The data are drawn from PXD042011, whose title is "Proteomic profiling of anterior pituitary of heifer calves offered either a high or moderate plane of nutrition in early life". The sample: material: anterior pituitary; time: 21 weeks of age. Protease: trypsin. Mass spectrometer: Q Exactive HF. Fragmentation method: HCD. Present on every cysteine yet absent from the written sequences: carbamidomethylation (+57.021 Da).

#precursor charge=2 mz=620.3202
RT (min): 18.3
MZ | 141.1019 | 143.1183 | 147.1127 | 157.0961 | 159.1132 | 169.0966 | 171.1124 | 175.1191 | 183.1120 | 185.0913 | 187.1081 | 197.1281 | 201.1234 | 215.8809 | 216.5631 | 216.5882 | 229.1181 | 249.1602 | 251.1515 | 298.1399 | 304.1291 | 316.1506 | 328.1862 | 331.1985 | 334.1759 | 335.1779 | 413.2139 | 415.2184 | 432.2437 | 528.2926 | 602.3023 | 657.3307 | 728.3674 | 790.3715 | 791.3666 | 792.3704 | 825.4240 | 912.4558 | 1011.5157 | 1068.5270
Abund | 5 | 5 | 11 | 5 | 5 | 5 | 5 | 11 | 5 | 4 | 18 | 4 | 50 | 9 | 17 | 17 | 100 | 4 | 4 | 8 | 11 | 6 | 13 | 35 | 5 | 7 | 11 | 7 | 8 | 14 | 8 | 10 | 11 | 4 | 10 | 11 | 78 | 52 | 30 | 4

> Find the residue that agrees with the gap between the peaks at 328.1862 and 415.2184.
The two peaks differ by 87.0322; this matches serine (S), residue mass 87.0320.

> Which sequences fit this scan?
  VEVSPAEAQGPR, probability 0.99

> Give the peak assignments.
| m/z | ion |
|---|---|
| 141.1019 | internal PA-CO |
| 157.0961 | internal SP-CO |
| 159.1132 | internal VS-CO |
| 169.0966 | internal PA |
| 175.1191 | y1 |
| 185.0913 | internal SP |
| 187.1081 | internal VS |
| 201.1234 | a2 |
| 229.1181 | b2 |
| 298.1399 | internal PAE |
| 316.1506 | internal EVS |
| 328.1862 | b3 |
| 413.2139 | y8^2 |
| 415.2184 | b4 |
| 528.2926 | y5 |
| 657.3307 | y6 |
| 728.3674 | y7 |
| 825.4240 | y8 |
| 912.4558 | y9 |
| 1011.5157 | y10 |

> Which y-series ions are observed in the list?
y1, y5, y6, y7, y8, y9 and y10.

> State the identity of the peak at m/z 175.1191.
You are looking at y1 at m/z 175.1191, which corresponds to the last residue (R), charge 1+.

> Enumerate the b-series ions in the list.
b2, b3 and b4.